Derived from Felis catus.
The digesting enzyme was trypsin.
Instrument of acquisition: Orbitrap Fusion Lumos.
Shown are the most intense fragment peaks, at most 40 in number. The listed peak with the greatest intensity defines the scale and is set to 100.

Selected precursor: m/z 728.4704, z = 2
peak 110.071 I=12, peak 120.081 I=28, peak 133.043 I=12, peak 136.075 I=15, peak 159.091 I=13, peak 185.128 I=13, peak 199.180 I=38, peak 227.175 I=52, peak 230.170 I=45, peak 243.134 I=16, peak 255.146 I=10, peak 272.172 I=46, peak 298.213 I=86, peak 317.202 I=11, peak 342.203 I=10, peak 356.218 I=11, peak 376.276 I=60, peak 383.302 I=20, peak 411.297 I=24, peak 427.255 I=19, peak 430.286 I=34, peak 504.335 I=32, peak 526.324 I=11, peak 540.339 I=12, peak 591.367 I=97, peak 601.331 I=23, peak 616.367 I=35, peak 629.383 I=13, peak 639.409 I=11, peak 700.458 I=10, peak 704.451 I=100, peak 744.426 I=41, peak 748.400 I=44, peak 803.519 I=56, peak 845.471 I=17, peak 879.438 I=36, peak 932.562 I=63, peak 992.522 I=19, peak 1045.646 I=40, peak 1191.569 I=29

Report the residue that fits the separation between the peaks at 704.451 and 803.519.
The gap equals 99.068 and corresponds to valine (V), which has a residue mass of 99.068.

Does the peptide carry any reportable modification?
Yes, report a TMT 6/10/11-plex tag on K11.

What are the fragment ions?
376.276 (y1), 504.335 (y2), 591.367 (y3), 704.451 (y4), 803.519 (y5), 932.562 (y6), 1045.646 (y7), 227.175 (b2), 298.213 (b3), 411.297 (b4), 199.180 (a2), 383.302 (a4), 185.128 (internal IA), 243.134 (internal LE), 342.203 (internal LEV), 356.218 (internal LLE), 427.255 (internal ALLE), 230.170 (whole tag)

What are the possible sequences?
LIALLEVLSQK[TMT6plex]
ID confidence: near certain, 99%

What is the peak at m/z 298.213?
It is b3 at m/z 298.213: the first 3 residues (LIA), charge 1+.

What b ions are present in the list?
b2, b3 and b4.

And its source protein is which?
Calponin-homology (CH) domain-containing protein (FLNC, A0ABI7X0H7), residues 71 to 81 (not unique: other genes encoding it, 2).